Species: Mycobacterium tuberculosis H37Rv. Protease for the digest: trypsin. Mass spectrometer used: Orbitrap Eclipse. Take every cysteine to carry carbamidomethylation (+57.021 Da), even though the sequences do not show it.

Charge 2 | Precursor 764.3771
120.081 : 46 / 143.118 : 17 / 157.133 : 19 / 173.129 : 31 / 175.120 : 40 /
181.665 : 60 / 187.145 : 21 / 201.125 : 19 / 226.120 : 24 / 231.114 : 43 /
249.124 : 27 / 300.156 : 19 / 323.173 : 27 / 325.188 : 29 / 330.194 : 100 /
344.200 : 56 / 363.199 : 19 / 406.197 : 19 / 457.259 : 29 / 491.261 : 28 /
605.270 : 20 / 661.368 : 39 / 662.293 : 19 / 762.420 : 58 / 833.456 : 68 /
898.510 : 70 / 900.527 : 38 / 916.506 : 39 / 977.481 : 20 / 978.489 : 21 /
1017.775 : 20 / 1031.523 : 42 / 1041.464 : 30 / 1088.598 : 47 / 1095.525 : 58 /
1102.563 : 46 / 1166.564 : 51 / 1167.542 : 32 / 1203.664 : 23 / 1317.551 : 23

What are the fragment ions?
y8: 833.456
y7: 762.420
y10: 1095.525
b3-H2O: 344.200
y11: 1166.564
imm(F): 120.081
y11-CH4SO: 1102.563
b2-H2O: 231.114
y10-CH4SO: 1031.523
y1: 175.120
y6: 661.368
y4: 491.261
b2: 249.124
internal-LAD: 300.156
y3: 363.199

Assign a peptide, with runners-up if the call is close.
1) FTLADM(ox)ATGLQTSR, probability 0.99

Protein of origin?
Probable acyl-CoA dehydrogenase FadE9 (fadE9, I6Y4R2), residues 287 to 300.

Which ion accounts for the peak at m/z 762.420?
m/z 762.420, ion y7, the last 7 residues (TGLQTSR), charge 1+.

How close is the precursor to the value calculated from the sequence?
theoretical_mz=764.3772; error=-0.2 ppm.